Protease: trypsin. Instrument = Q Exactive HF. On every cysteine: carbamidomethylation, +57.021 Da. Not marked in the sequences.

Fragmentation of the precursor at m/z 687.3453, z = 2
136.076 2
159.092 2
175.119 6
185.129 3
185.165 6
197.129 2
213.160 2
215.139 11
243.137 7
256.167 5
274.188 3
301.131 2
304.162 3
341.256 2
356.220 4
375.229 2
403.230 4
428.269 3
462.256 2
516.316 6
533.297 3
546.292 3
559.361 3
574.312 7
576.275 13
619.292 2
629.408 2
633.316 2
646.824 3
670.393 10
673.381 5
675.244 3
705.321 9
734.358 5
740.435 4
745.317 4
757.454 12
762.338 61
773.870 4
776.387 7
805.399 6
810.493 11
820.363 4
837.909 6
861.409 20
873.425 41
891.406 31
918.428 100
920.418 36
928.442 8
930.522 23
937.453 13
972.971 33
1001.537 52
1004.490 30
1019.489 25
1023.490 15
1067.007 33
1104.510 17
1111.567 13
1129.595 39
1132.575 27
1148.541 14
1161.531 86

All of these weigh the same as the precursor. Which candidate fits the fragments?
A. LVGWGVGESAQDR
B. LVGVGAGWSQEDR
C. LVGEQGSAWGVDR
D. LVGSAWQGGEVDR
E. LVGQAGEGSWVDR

Choose A, LVGWGVGESAQDR. In terms of matched b and y ions, the counts are 9 for A, 5 for B, 5 for C, 4 for D and 4 for E.

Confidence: confident
Assignments: 175.12 -> y1 | 576.28 -> y5 | 705.32 -> y6 | 762.34 -> y7 | 861.41 -> y8 | 918.43 -> y9 | 1104.51 -> y10 | 1161.53 -> y11 | 213.16 -> b2 | 745.32 -> y7-NH3 | 185.17 -> a2 | 301.13 -> GWG internal | 159.09 -> imm. W
Likely co-fragmented peptide: LAALLDGGEASVEK/2 at m/z 686.87, with 185.13 -> b2 | 256.17 -> b3 | 462.26 -> y4 | 533.30 -> y5 | 891.41 -> y9 | 1004.49 -> y10